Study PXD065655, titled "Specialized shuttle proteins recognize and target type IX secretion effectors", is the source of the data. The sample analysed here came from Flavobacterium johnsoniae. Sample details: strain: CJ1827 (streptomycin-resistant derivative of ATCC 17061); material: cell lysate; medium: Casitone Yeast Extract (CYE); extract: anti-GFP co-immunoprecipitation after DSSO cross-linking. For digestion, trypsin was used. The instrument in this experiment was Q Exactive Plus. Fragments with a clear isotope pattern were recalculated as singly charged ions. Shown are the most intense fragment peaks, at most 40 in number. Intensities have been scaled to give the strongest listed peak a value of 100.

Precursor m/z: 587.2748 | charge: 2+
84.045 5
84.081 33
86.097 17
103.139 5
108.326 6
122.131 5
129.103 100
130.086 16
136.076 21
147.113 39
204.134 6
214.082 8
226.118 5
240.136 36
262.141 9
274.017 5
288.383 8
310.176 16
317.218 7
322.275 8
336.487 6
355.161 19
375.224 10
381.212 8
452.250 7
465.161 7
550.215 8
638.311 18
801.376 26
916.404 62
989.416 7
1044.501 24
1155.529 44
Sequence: EKDYE(+57.02)AAYK
Match confidence: 90%
Modified residues: carbamidomethylation on E5
Elemental formula: C52H76N12O19
Error: +0.1 ppm
Bonds covered: 8 of 8
Residues whose order the peaks leave open: none
Interpreted peaks: 84.045 (immonium E-H2O) | 84.081 (immonium K-NH3) | 129.103 (y1-H2O) | 130.086 (y1-NH3) | 136.076 (immonium Y) | 147.113 (y1) | 240.136 (b2-H2O) | 310.176 (y2) | 355.161 (b3-H2O) | 381.212 (y3) | 452.250 (y4) | 465.161 (DYE(+57.02) internal) | 638.311 (y5) | 801.376 (y6) | 916.404 (y7) | 1044.501 (y8)